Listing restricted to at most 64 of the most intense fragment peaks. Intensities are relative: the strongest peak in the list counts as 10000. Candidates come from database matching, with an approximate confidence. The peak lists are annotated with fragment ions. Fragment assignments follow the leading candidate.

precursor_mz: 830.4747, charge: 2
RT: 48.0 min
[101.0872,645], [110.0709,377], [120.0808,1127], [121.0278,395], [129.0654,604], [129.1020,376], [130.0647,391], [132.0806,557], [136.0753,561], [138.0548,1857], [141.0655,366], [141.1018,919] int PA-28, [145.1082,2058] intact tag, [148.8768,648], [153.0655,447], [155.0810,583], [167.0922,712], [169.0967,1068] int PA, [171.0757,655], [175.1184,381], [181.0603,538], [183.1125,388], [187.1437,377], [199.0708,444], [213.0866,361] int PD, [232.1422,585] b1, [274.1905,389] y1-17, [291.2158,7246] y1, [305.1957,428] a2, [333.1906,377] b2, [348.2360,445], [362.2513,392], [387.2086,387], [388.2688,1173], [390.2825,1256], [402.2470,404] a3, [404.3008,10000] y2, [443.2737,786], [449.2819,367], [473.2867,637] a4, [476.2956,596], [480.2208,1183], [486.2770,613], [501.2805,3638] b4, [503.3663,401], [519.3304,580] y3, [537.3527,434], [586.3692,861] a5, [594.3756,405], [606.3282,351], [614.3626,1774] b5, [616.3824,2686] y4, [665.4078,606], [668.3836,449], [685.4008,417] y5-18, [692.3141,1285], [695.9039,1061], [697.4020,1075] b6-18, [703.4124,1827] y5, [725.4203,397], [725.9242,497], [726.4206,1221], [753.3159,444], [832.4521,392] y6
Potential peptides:
* (itraq4)-STPAITLESPDIK(itraq4) - 99%
Modified residues: an iTRAQ 4-plex tag on the N-terminus and an iTRAQ 4-plex tag on K13
Calculated monoisotopic mass: 1658.9334 Da
Share of listed intensity explained: 58%
Cleavages seen: 10 of 12
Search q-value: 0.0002
Protein: NADH-cytochrome b5 reductase 3 (CYB5R3, P00387)
Taxon: Homo sapiens
Observed mass: 1658.935 Da

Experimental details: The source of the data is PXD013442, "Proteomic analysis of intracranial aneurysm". The biological source of the sample is Homo sapiens. Sample details: material: brain vessel tissue; groups in itraq mix: control and three intracranial aneurysm subgroups (pooled). The protease used was trypsin. The mass spectrometer used was LTQ Orbitrap, with HCD as the fragmentation method.